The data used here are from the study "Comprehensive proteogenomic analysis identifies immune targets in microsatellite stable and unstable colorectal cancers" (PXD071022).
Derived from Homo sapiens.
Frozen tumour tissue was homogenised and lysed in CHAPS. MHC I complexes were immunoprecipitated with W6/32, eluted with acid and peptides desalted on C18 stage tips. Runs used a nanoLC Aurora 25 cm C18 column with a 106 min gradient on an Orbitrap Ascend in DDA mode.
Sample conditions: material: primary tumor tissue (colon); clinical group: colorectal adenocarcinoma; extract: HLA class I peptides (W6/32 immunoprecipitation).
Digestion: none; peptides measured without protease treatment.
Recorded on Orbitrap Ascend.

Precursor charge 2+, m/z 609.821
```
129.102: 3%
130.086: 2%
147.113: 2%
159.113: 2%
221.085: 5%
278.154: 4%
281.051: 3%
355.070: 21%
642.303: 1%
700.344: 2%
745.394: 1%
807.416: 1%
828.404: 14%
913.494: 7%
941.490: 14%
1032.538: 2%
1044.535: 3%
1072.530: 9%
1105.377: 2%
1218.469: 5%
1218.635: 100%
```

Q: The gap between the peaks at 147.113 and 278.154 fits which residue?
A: Taking the difference yields 131.041, in agreement with methionine (M), residue mass 131.040.

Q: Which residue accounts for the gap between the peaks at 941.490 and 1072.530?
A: With a residue mass of 131.040, methionine (M) matches the gap of 131.040.

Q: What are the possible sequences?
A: SVMRPEQIMK
ID confidence: 99%

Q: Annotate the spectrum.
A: y1 +K = 147.113, y2 +M = 278.154, y6 = 745.394, y8 +MR = 1032.538, b6 = 700.344, b7 +Q = 828.404, b8 +I = 941.490, b9 +M = 1072.530, y1-H2O = 129.102, y1-NH3 = 130.086, a2 = 159.113, a8 = 913.494, a9 = 1044.535, prec = 1218.635